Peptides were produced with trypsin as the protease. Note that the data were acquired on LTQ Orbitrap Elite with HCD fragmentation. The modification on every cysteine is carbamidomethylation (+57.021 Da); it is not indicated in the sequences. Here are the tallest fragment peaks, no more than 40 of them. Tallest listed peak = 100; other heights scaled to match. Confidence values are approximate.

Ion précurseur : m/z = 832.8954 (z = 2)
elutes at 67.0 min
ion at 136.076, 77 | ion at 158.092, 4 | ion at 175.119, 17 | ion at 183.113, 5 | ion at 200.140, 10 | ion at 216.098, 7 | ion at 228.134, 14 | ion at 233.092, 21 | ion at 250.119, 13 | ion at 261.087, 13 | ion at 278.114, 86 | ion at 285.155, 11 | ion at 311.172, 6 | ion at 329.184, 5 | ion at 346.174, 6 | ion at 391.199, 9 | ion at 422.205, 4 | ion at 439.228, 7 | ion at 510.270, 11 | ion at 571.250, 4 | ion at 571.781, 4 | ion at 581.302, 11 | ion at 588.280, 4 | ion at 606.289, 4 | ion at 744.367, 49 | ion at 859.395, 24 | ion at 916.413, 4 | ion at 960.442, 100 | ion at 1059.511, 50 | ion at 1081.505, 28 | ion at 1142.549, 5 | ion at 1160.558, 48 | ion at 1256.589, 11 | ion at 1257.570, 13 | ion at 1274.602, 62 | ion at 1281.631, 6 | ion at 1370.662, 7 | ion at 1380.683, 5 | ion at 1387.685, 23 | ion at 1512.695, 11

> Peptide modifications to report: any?
No.

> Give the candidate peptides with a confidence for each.
- YNLNTVTDYAAYTR - 99%

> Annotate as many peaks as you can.
175.119	y1+
439.228	y3+
510.270	y4+
581.302	y5+
744.367	y6+
859.395	y7+
960.442	y8+
1059.511	y9+
1160.558	y10+
1274.602	y11+
1387.685	y12+
278.114	b2+
391.199	b3+
606.289	b5+
158.092	y1-NH3+
422.205	y3-NH3+
1142.549	y10-H2O+
571.781	y10-H2O++
1256.589	y11-H2O+
1257.570	y11-NH3+
1370.662	y12-NH3+
261.087	b2-NH3+
588.280	b5-H2O+
250.119	a2+
200.140	int(NL-CO)
216.098	int(NT)
228.134	int(NL)
311.172	int(LNT-H2O)
329.184	int(LNT)
136.076	imm(Y)
Probable co-eluting peptide: NAVVTVPAYFNDAQR/2 at m/z 832.92, with b3+ 285.155, y9+ 1081.505, y11+ 1281.631, y12+ 1380.683